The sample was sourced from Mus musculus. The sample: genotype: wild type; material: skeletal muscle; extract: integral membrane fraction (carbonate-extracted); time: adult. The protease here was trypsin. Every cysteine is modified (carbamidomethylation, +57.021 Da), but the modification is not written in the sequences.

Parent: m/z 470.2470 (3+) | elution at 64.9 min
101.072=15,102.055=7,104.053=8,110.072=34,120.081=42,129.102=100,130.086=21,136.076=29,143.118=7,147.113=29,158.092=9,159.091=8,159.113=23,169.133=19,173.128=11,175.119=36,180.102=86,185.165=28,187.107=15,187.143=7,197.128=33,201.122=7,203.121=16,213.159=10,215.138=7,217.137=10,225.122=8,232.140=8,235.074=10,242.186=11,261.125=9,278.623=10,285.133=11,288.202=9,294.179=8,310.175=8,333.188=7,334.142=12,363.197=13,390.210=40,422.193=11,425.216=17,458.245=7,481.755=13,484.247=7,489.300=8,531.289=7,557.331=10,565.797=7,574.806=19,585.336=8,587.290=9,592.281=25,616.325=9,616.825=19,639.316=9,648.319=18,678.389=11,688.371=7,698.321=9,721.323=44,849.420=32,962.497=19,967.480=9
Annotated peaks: 175.119 is y1 | 232.140 is y2 | 333.188 is y3 | 390.210 is y4 | 592.281 is y5 | 721.323 is y6 | 849.420 is y7 | 425.216 is y7²⁺ | 962.497 is y8 | 481.755 is y8²⁺ | 531.289 is y9²⁺ | 574.806 is y10²⁺ | 648.319 is y11²⁺ | 261.125 is b2 | 158.092 is y1-NH3 | 565.797 is y10-H2O²⁺ | 616.325 is y11-CH4SO²⁺ | 639.316 is y11-H2O²⁺ | 197.128 is b2-CH4SO | 334.142 is internal M[Oxidation]SV | 102.055 is immonium E | 104.053 is immonium M | 159.091 is immonium W
Top hit: IM[Oxidation]SVIKEW[Oxidation]GTGR (very likely, 90%)
Error: +0.8 ppm; Order taken from the database: none